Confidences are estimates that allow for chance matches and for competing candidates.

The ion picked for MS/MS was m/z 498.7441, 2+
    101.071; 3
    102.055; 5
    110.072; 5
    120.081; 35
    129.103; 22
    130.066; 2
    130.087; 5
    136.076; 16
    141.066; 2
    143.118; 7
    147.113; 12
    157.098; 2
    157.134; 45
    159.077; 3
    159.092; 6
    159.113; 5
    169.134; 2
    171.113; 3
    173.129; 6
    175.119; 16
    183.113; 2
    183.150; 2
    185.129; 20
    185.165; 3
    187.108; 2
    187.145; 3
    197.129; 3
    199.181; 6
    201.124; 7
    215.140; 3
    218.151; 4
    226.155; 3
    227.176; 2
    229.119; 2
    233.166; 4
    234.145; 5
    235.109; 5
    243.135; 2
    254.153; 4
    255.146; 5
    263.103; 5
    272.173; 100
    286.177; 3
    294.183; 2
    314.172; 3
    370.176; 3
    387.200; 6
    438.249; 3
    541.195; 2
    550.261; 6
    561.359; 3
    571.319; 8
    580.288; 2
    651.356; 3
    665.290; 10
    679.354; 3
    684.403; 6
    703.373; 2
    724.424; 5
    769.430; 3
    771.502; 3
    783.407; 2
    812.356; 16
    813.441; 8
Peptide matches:
#1 ALFDYDPR, almost certain
Molecular formula: C46H65N11O14
Calculated monoisotopic mass: 995.4712 Da
Mass error: +2.4 ppm
Precursor neutral mass: 995.474 Da
Order taken from the database: A1-L2
Explained peaks: 120.081 = Imm-F; 136.076 = Imm-Y; 157.134 = a2; 175.119 = y1; 185.129 = b2; 235.109 = internal FD-CO; 255.146 = y2-NH3; 263.103 = internal FD; 272.173 = y2; 370.176 = y3-NH3; 387.200 = y3; 541.195 = internal FDYD; 550.261 = y4; 665.290 = y5; 812.356 = y6

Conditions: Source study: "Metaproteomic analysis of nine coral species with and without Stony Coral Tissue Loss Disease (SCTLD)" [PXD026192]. Sample conditions: organism: Pseudodiploria clivosa; material: coral nubbin (tissue with skeleton). The digestion used trypsin. What were the spectra measured on? Orbitrap Fusion Lumos.